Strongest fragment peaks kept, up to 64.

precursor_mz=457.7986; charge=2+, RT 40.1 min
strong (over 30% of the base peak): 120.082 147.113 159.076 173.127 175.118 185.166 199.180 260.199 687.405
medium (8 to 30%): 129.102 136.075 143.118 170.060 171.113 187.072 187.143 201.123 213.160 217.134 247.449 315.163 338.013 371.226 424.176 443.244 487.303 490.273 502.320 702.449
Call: LVTVIELK (fairly high)
Theoretical neutral mass: 913.5848 Da | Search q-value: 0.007 | Source protein: Putative fatty-acid--CoA ligase FadD21 (fadD21, P9WQ49) | Taxon: Mycobacterium tuberculosis | Order not shown by the fragments: L1-V2, T3-V4, I5-E6
Annotated peaks: 129.102 (y1-H2O) | 147.113 (y1) | 185.166 (a2) | 213.160 (b2) | 260.199 (y2) | 371.226 (y3-H2O) | 502.320 (y4) | 702.449 (y6)

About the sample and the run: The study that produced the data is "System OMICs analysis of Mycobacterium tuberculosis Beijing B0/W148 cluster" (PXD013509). The sample is from Mycobacterium tuberculosis. Enzyme: trypsin. The mass spectrometer was Q Exactive.